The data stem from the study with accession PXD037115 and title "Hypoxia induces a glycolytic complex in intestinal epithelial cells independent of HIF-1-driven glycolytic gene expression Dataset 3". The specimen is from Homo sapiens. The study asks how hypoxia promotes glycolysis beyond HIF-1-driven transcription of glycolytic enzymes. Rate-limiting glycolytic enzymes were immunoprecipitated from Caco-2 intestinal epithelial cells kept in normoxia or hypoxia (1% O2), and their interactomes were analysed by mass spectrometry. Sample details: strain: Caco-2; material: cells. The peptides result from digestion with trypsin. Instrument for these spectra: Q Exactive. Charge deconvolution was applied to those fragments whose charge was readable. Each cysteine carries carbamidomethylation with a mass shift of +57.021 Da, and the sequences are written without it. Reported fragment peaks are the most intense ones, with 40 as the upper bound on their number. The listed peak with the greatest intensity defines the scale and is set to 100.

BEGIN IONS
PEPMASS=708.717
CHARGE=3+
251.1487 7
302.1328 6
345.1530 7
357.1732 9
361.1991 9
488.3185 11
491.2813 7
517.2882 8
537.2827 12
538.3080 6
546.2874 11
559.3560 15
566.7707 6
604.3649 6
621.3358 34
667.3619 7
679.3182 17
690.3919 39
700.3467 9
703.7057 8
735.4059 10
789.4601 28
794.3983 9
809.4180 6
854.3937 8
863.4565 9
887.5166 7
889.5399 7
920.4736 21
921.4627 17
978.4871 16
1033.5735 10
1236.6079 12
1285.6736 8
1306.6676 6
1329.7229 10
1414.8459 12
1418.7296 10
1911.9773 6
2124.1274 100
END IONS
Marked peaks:
* 491.28 = y4
* 604.36 = y5 +I
* 735.41 = y6 +M
* 978.49 = y8 +DQ
* 546.29 = y9^2 +I
* 251.15 = b2 +HL
* 621.34 = b5 +QIE
* 863.46 = b7 +IE
* 920.47 = b8 +G
* 1033.57 = b9 +L
* 517.29 = b9^2
* 537.28 = y9-H2O^2
* 361.20 = b3-H2O
* 2124.13 = precursor
* 357.17 = int IDQ
First choice: HLQIEIEGLIDQMIDKTK
Conf.: confident
Competing matches: -
Chemical formula: C93H158N24O30S | Monoisotopic mass: 2123.1296 Da | Explained intensity: 49% | Backbone bonds with an ion: 9 of 17 | From protein: Protein diaphanous homolog 1 (DIAPH1, O60610) | Protein positions: 456-473 | Species: Homo sapiens | Precursor neutral mass: 2123.129 Da | Stretches of unproven order: H1-L2, Q3-E5, I6-E7, D11-Q12, D15-K18